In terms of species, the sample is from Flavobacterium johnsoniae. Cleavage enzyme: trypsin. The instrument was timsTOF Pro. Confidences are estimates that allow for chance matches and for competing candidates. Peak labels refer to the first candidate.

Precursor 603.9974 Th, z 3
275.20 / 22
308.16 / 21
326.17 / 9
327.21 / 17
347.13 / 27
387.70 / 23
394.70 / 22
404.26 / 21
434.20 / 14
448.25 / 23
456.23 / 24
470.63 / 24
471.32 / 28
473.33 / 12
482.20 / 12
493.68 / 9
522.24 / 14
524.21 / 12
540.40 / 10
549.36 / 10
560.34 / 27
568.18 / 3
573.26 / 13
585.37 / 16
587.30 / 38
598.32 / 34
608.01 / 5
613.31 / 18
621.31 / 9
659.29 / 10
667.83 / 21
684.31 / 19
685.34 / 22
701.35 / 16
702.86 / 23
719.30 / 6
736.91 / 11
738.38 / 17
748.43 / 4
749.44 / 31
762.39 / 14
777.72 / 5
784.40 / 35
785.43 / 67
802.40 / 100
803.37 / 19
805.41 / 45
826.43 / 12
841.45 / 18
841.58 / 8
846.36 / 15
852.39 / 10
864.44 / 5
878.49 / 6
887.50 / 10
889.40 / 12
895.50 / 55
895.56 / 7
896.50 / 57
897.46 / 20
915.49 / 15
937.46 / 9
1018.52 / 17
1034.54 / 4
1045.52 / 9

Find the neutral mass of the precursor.
Applying (m/z − 1.00728) × 3 yields 1808.970 Da.

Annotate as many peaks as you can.
275.20 y2+ +KK, 471.32 y4+ +PV, 585.37 y5+ +N, 748.43 y6+ +Y, 895.50 y7+ +F, 448.25 y7++, 841.45 y14++, 587.30 b5+, 701.35 b6+ +N, 802.40 b7+ +T, 915.49 b8+ +I, 613.31 b10++ +FY, 878.49 y7-NH3+, 684.31 b6-NH3+, 784.40 b7-H2O+, 897.46 b8-H2O+, 1045.52 b9-NH3+, 598.32 precursor-NH3+++, 522.24 int(FYNP), 896.50 y7+ M+1

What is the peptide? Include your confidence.
1. KETLDNTIFYNPVKK, probability 0.99

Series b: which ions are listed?
b5, b6, b7, b8 and b10.

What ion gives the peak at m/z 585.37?
The peak at m/z 585.37 is y5+: the last 5 residues (NPVKK), charge 1+.